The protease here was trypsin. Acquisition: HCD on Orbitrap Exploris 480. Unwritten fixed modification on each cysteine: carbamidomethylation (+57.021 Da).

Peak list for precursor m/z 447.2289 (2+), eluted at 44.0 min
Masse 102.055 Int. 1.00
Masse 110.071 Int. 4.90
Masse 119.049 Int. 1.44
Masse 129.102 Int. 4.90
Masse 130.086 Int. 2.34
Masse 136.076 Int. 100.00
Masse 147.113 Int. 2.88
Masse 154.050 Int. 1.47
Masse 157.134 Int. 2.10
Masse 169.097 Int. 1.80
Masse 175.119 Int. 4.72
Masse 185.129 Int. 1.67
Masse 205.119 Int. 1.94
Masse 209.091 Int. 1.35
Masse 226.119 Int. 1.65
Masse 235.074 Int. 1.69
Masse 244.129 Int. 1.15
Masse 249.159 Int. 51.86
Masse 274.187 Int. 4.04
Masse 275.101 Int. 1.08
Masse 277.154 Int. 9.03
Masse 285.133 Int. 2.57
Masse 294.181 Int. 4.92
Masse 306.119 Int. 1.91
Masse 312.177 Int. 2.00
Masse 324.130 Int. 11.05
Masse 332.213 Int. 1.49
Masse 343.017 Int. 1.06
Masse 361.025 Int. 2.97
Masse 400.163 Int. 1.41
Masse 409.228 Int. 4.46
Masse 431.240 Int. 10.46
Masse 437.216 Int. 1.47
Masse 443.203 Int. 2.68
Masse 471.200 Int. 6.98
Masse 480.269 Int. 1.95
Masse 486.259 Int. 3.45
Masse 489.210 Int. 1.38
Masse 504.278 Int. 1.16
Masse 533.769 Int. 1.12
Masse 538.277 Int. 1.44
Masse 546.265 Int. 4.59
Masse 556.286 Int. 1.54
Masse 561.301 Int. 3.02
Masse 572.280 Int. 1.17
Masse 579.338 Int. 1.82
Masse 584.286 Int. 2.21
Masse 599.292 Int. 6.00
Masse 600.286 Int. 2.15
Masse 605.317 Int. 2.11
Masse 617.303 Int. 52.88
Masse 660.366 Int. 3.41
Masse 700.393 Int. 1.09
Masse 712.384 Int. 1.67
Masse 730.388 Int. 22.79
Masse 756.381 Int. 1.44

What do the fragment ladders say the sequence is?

Precursor m/z 447.2289 at 2+ works out to 892.443 Da neutral mass.

From a start of water plus a proton (19.018), the y ions read from the C-terminal end:
y1 147.113: +128.095 = K
y2 294.181: +147.068 = F
y3 431.240: +137.059 = H
y4 546.265: +115.025 = D
y5 617.303: +71.038 = A
y6 730.388: +113.085 = L/I
Interval from the last y ion to the full peptide (MH+): 163.06 = Y

Match: YLADHFK, calculated mass 892.444 Da. The ladders do not distinguish L from I.

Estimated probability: 99%
Peak labels:
110.07: immonium H
129.10: y1-H2O
130.09: y1-NH3
136.08: immonium Y
147.11: y1
157.13: internal LA-CO
185.13: internal LA
249.16: a2
277.15: b2
285.13: internal HF
294.18: y2
324.13: internal ADH
400.16: internal DHF
431.24: y3
437.22: internal LADH
471.20: internal ADHF
546.27: y4
599.29: y5-H2O
617.30: y5
712.38: y6-H2O
730.39: y6